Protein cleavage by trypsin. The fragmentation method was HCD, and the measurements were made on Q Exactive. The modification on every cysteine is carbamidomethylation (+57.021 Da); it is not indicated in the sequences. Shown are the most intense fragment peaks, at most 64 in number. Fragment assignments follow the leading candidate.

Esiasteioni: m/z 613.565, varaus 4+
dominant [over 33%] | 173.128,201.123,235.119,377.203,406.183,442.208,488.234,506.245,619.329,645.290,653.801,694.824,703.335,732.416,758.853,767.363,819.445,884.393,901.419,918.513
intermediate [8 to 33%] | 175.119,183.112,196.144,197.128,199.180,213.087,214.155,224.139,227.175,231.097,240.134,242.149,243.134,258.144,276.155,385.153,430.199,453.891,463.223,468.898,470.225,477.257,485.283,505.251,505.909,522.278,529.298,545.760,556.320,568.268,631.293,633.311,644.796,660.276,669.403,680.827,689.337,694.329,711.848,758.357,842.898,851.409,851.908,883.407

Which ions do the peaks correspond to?
y7 819.445
y5 619.329
b7 901.419
y4 506.245
b7-NH3 884.393
y3 377.203
b11-NH3++ 645.290
b12++ 703.335
b11++ 653.801
y6 732.416
internal-SL-CO 173.128
b12-NH3++ 694.824
internal-PHGN 406.183
b7-H2O++ 442.208
b13-NH3++ 758.853
b13++ 767.363
internal-PH 235.119
y4-H2O 488.234
y8 918.513
internal-SL 201.123
internal-PHGNV 505.251
b11-H2O++ 644.796
a2 214.155
y2-H2O 258.144
internal-PHGNVQ 633.311
internal-LI-CO 199.180
b7-H2O 883.407
y2 276.155
internal-IE 243.134
b12-H2O++ 694.329
b13-H2O++ 758.357
b15-NH3++ 851.908
b3-NH3 385.153
internal-DP 213.087
internal-LI 227.175
b2-H2O 224.139
internal-ET 231.097
internal-SL-H2O 183.112
b9++ 568.268
b2 242.149
b15-H2O++ 851.409

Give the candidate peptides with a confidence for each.
QLCLDRDPHGNVQVSLIETEK
Certainty: 0.99

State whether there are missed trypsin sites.
Cleavage did not occur after R6; the total is 1.

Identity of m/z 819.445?
That peak, m/z 819.445, is y7: the last 7 residues (SLIETEK), charge 1+.

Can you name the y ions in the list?
y2, y3, y4, y5, y6, y7 and y8.

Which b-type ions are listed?
b2, b7, b9, b11, b12 and b13.